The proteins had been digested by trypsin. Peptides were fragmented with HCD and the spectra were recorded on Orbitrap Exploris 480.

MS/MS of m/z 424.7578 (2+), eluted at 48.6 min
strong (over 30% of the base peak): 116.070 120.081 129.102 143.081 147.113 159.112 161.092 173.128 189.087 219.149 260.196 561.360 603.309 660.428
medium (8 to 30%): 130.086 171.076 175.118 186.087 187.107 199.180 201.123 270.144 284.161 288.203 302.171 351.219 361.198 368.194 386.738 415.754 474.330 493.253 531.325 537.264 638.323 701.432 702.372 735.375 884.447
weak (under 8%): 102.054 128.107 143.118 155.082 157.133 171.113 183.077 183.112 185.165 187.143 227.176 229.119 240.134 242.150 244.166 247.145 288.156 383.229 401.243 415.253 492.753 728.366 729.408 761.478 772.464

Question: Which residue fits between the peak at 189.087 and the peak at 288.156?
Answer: The two peaks differ by 99.069; this matches valine (V), residue mass 99.068.

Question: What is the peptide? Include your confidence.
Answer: STVSTILK (prob. 99%)

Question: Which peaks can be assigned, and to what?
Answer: 129.102 is y1-H2O; 130.086 is y1-NH3; 147.113 is y1; 161.092 is a2; 171.076 is b2-H2O; 189.087 is b2; 260.196 is y2; 270.144 is b3-H2O; 284.161 is int(STI-H2O); 288.156 is b3; 302.171 is int(STI); 415.253 is int(STIL); 415.754 is p-H2O 2+; 474.330 is y4; 561.360 is y5; 660.428 is y6; 761.478 is y7

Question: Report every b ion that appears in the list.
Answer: b2 and b3.

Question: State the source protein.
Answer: Chaperone protein ClpB (clpB, Q89YY3, Bacteroides thetaiotaomicron), residues 118 to 125 (shared; other genes: 3).

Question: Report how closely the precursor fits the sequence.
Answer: The mass error is -0.5 ppm, as the calculated m/z is 424.7580.